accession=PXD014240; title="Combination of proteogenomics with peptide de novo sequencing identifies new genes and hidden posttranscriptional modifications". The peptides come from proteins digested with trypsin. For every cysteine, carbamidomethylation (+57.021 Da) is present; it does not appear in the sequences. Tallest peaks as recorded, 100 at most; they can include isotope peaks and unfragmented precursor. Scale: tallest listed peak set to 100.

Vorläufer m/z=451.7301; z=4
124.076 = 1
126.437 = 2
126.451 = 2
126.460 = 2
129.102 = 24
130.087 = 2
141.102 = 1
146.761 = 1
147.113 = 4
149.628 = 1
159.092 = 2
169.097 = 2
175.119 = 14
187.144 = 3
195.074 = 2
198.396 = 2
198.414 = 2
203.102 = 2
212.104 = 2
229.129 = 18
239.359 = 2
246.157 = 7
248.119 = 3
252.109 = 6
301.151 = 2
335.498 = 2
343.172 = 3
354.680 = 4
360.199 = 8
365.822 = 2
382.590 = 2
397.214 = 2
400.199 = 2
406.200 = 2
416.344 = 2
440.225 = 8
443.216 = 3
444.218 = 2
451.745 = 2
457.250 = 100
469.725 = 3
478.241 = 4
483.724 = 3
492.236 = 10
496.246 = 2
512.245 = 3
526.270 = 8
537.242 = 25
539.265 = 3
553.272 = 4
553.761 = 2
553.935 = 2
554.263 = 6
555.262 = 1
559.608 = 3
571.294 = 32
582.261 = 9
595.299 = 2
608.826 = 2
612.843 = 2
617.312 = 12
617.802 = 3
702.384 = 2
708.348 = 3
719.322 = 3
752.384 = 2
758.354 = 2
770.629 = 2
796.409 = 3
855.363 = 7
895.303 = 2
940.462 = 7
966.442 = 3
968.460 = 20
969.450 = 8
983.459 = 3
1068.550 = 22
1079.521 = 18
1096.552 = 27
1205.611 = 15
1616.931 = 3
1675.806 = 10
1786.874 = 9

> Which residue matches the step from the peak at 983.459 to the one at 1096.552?
Gap of 113.093 observed, consistent with residue mass 113.084 for leucine or isoleucine (L/I).

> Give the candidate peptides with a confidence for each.
KGDWDRPGALHNPNAR (firm)

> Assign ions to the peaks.
* 159.092 = imm(W)
* 169.097 = b2-NH3
* 175.119 = y1
* 212.104 = internal NP
* 229.129 = y4++
* 246.157 = y2
* 252.109 = internal HN
* 301.151 = b3
* 343.172 = y3-NH3
* 354.680 = y6++
* 360.199 = y3
* 440.225 = y4-NH3
* 457.250 = y4
* 483.724 = b9-NH3++
* 492.236 = b9++
* 554.263 = y5-NH3
* 555.262 = y5-NH3 isotope
* 571.294 = y5
* 617.312 = b11++
* 708.348 = y6
* 752.384 = y13++
* 758.354 = b6
* 966.442 = b9-NH3
* 983.459 = b9
* 1068.550 = a10
* 1079.521 = b10-NH3
* 1096.552 = b10
* 1675.806 = y15

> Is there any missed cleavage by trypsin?
1 missed, following K1.

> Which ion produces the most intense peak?
The signal at m/z 457.250 is annotated y4: the last 4 residues (PNAR), charge 1+.